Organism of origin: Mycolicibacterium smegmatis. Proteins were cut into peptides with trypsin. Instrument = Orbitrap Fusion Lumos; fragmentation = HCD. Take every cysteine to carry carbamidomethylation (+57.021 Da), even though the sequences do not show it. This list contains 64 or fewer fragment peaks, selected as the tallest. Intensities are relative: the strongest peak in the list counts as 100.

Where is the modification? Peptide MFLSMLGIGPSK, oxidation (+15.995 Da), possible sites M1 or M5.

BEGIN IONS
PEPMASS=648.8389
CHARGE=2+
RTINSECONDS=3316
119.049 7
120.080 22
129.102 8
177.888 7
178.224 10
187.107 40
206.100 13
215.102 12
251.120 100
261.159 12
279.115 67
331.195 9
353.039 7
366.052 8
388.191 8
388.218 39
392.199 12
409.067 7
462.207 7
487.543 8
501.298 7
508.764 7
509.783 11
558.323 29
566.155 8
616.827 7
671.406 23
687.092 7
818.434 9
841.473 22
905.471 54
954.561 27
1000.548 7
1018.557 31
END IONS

The site is M5, that is, MFLSM(ox)LGIGPSK. The site that agrees with b2 at 279.115, y9 at 905.471 and y10 at 1018.557 is M5 and not M1.

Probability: 99%
Matched peaks:
mz,ion
251.120,a2
279.115,b2
905.471,y9
388.218,y4
1018.557,y10
558.323,y6
954.561,y10-CH4SO
671.406,y7
120.080,immonium F
841.473,y9-CH4SO
392.199,b3
261.159,int. FL
509.783,y10++
331.195,y3
818.434,y8
129.102,y1-H2O
501.298,y5
1000.548,y10-H2O